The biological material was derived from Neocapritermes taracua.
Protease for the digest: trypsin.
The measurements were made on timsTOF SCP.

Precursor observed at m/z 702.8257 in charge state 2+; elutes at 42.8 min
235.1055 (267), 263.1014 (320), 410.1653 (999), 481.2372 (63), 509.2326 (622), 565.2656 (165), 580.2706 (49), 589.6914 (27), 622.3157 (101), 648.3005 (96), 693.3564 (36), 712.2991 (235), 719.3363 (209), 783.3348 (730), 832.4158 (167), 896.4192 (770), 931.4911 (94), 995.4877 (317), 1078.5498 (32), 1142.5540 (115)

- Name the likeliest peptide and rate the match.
  DFFVIAM[Oxidation]DQFR (confidence 99%)

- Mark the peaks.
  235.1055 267 a2
263.1014 320 b2
410.1653 999 b3
481.2372 63 a4
509.2326 622 b4
565.2656 165 y4
580.2706 49 unassigned
589.6914 27 unassigned
622.3157 101 b5
648.3005 96 y5-CH4SO
693.3564 36 b6
712.2991 235 y5
719.3363 209 y6-CH4SO
783.3348 730 y6
832.4158 167 y7-CH4SO
896.4192 770 y7
931.4911 94 y8-CH4SO
995.4877 317 y8
1078.5498 32 y9-CH4SO
1142.5540 115 y9

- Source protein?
  Laccase BP76 (A0A0S3AND7), residues 551 to 561.

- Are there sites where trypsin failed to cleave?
  None.

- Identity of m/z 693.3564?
  Peak at m/z 693.3564, assigned b6: the first 6 residues (DFFVIA), charge 1+.

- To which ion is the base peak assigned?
  Identity of m/z 410.1653: b3 - the first 3 residues (DFF), charge 1+.